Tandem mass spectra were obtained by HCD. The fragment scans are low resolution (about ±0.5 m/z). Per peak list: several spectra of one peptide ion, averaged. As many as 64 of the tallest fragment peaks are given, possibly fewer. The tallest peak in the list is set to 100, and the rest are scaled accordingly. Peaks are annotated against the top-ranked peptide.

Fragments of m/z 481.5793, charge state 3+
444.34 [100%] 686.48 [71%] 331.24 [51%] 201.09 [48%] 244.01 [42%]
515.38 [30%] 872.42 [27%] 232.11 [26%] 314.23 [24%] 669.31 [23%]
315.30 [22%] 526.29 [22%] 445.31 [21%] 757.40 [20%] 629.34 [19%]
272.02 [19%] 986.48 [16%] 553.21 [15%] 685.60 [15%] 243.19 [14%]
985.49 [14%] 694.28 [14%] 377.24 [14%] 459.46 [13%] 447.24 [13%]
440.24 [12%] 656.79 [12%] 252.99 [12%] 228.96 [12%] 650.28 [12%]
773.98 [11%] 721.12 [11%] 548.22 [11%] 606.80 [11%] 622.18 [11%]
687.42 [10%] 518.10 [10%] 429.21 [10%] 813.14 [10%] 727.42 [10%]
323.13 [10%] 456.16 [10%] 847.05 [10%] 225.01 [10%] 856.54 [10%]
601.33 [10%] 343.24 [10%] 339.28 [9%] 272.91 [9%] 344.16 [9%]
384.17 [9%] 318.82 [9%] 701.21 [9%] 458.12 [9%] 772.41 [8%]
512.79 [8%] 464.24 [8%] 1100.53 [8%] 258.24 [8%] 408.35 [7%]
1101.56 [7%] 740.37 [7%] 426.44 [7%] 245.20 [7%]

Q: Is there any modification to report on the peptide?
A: None.

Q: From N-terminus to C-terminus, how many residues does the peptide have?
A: 15 residues in total.

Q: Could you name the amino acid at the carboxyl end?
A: R, arginine.

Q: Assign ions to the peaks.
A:
232.11 y2 +GR
331.24 y3 +V
444.34 y4 +L
515.38 y5 +A
258.24 y5(2+)
629.34 y6 +N
686.48 y7 +G
872.42 y9 +DA
985.49 y10 +I
1100.53 y11 +D
244.01 b3 +DAG
343.24 b4 +V
458.12 b5 +D
606.80 b13(2+)
314.23 y3-17
740.37 y8-17
757.40 y8 or b8
445.31 y4 isotope
687.42 y7 isotope

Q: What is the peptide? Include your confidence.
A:
  DAGVDIDAGNALVGR (near certain)

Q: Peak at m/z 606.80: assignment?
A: The peak at m/z 606.80 is assigned to b13(2+), which represents the first 13 residues (DAGVDIDAGNALV), charge 2+.

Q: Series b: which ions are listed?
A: b3, b4, b5 and b13.

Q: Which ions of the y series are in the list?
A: y2, y3, y4, y5, y6, y7, y9, y10 and y11.